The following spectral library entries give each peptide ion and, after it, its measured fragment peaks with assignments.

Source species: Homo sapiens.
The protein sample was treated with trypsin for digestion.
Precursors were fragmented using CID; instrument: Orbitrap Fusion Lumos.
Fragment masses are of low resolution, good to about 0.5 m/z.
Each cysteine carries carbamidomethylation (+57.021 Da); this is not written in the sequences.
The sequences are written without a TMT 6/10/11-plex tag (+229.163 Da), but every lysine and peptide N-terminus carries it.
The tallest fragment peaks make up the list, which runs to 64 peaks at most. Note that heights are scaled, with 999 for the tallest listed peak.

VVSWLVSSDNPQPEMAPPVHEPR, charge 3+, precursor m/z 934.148
-----
401.24 | 88 "y3"
416.49 | 266 "y7 2+"
429.25 | 80
630.78 | 557 "y11 2+"
631.72 | 85
726.52 | 84
734.12 | 297
743.36 | 527 "y13 2+"
763.26 | 195
791.75 | 142
793.62 | 170
800.47 | 394
814.48 | 320 "b5"
815.53 | 126 "b5 isotope"
831.49 | 999 "y7"
832.44 | 508 "y7 isotope"
833.45 | 89
862.91 | 78
885.47 | 266 "y8-NH3"
886.23 | 104
893.11 | 88
902.46 | 187 "y8"
903.50 | 199
905.28 | 76
906.57 | 119
907.48 | 76
913.70 | 506 "b6"
914.66 | 350 "b6 isotope"
915.64 | 182
916.28 | 108
923.06 | 191
977.31 | 83
978.71 | 242
982.78 | 101
985.53 | 81
989.53 | 111
1000.51 | 155 "b7"
1001.62 | 189
1033.55 | 163 "y9"
1034.66 | 146
1052.36 | 90
1067.27 | 86
1069.52 | 91 "b8-H2O"
1200.94 | 159 "b20 2+"
1201.62 | 227
1202.66 | 266 "b9"
1203.75 | 182 "b9 isotope"
1204.77 | 121
1259.60 | 606 "y11"
1260.62 | 958
1261.67 | 201
1265.76 | 363
1266.56 | 196
1299.64 | 82 "b10-NH3"
1300.50 | 78 "b10-NH3 isotope"
1316.67 | 316 "b10"
1317.67 | 480
1318.68 | 230
1324.41 | 128
1370.59 | 101 "y12-NH3"
1485.56 | 127
1541.66 | 206 "b12"
1542.73 | 312
1543.74 | 178
-----
Chance of being right: 0.99

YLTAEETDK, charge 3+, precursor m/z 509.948
-----
230.25 | 32
296.61 | 39
342.19 | 28
344.58 | 30
376.29 | 184 "y1"
377.31 | 36 "y1 isotope"
389.22 | 32
398.97 | 71
404.37 | 39
415.94 | 51
452.48 | 35
463.04 | 29
468.92 | 202 "b6 2+"
469.86 | 36
473.28 | 79 "y2-H2O"
474.49 | 28
477.27 | 58
478.32 | 114 "a2"
479.16 | 41
484.72 | 28
488.40 | 50
489.26 | 68
490.28 | 60
491.34 | 150 "y2"
492.27 | 73
493.04 | 42
494.86 | 51
496.32 | 88
498.06 | 158
499.40 | 34
501.31 | 104
504.16 | 999 "p-H2O 3+"
504.94 | 47
519.54 | 84 "b7 2+"
524.27 | 44
524.99 | 43
547.87 | 31
560.50 | 49
561.60 | 29
564.28 | 28
567.60 | 125
568.38 | 53
570.39 | 80
572.24 | 51
576.65 | 69
592.34 | 110 "y3"
597.89 | 203
599.35 | 43
607.39 | 30 "b3"
610.11 | 117
610.72 | 30
627.24 | 57
628.18 | 100
640.95 | 32
659.56 | 66
678.12 | 137
683.56 | 81
686.55 | 81
703.70 | 46
807.46 | 43 "b5"
843.40 | 40
865.51 | 36
879.57 | 34
936.64 | 45 "b6"
-----
Chance of being right: 0.99

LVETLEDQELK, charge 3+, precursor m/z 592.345
-----
244.04 | 30
355.27 | 18
356.34 | 25
373.20 | 77
376.31 | 517 "y1"
377.32 | 30 "y1 isotope"
384.45 | 26
393.25 | 35 "b5 2+"
422.77 | 32
431.20 | 58 "y5 2+"
442.30 | 19 "b2"
457.74 | 89 "b6 2+"
471.52 | 18
488.39 | 26
489.37 | 357 "y2"
490.42 | 39 "y2 isotope"
495.74 | 25 "y6 2+"
499.21 | 21
506.29 | 18
515.34 | 58 "b7 2+"
526.89 | 40
535.71 | 33
541.39 | 74
563.89 | 18
570.38 | 19
571.35 | 62 "b3"
574.24 | 31
575.62 | 27
577.17 | 18
579.28 | 120 "b8 2+"
580.57 | 110
583.17 | 34
586.24 | 28
596.04 | 18
605.25 | 20
615.67 | 26
618.35 | 155 "y3"
619.39 | 18 "y3 isotope"
634.97 | 56 "b9-H2O 2+"
643.88 | 999 "b9 2+"
644.72 | 31
645.57 | 23
649.59 | 43
672.49 | 30 "b4"
691.47 | 57 "b10-H2O 2+"
699.62 | 30
700.44 | 427 "b10 2+"
745.54 | 40
746.53 | 27
747.51 | 18
785.59 | 154 "b5"
786.63 | 19 "b5 isotope"
811.78 | 18
828.35 | 24
829.57 | 21
913.88 | 25
914.59 | 190 "b6"
915.57 | 43 "b6 isotope"
968.57 | 19
969.58 | 40
973.56 | 26 "y6-NH3"
1029.57 | 36 "b7"
1157.67 | 23 "b8"
1286.65 | 20 "b9"
-----
Chance of being right: 0.99

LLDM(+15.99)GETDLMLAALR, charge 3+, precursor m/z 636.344
-----
230.20 | 61
288.20 | 171 "y2"
359.25 | 375 "y3"
376.24 | 494
430.28 | 427 "y4"
452.79 | 191 "b6 2+"
458.28 | 48
482.23 | 46
487.25 | 48
489.22 | 52
503.13 | 94 "b7 2+"
505.31 | 63
521.32 | 116
523.41 | 232
530.30 | 86
537.68 | 52
543.38 | 389 "y5"
551.79 | 65 "b8-H2O 2+"
560.67 | 215 "b8 2+"
561.44 | 169
562.74 | 133
571.07 | 79
572.44 | 350
573.64 | 81
574.48 | 84
579.59 | 74
582.56 | 48
586.85 | 251
599.32 | 92
600.29 | 81
601.37 | 83
608.37 | 423 "b9-H2O 2+"
609.31 | 46
617.32 | 653 "b9 2+"
618.26 | 584
619.36 | 120
620.40 | 76
624.38 | 119
627.47 | 99
630.41 | 68 "p-H2O 3+"
673.56 | 131
674.39 | 364 "y6"
675.39 | 65 "y6 isotope"
682.86 | 754 "b10 2+"
688.66 | 55
702.16 | 50
718.53 | 138 "b4"
730.75 | 150
739.37 | 715 "b11 2+"
740.38 | 81
764.37 | 54
765.19 | 49
765.91 | 50 "b12-H2O 2+"
774.91 | 999 "b12 2+"
787.53 | 68 "y7"
810.51 | 510 "b13 2+"
831.36 | 94
867.14 | 307 "b14 2+"
868.22 | 67
902.55 | 93 "y8"
904.55 | 68 "b6"
1003.52 | 95 "y9"
1120.51 | 177 "b8"
1233.69 | 71 "b9"
-----
Chance of being right: 0.99